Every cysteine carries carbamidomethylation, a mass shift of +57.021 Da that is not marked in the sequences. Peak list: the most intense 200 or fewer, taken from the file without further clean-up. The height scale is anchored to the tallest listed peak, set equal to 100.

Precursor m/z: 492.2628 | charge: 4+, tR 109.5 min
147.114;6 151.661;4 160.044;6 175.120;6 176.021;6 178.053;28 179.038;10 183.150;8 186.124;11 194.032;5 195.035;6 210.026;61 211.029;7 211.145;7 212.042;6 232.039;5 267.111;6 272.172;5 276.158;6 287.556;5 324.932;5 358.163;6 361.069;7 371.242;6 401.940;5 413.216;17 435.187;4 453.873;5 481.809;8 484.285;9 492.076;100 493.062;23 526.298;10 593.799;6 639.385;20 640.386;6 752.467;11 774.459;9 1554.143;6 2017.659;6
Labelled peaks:
| m/z | ion |
|---|---|
| 147.114 | y1 |
| 276.158 | y2 |
| 358.163 | int LED |
| 413.216 | y3 |
| 481.809 | y8(2+) |
| 526.298 | y4 |
| 639.385 | y5 |
| 640.386 | y5 13C |
| 752.467 | y6 |
Peptide call: TQKCELEDPLILIHEK
Certainty: 90%
PTMs: only the fixed ones; Matched intensity: 19%; Bond coverage: 7 of 15; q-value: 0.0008; Residues the ladder does not order: T1-D8, P9-L10

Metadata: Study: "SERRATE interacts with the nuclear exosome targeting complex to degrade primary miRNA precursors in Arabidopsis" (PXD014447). The sample analysed here came from Arabidopsis thaliana. The sample was digested using trypsin. MS used: Q Exactive.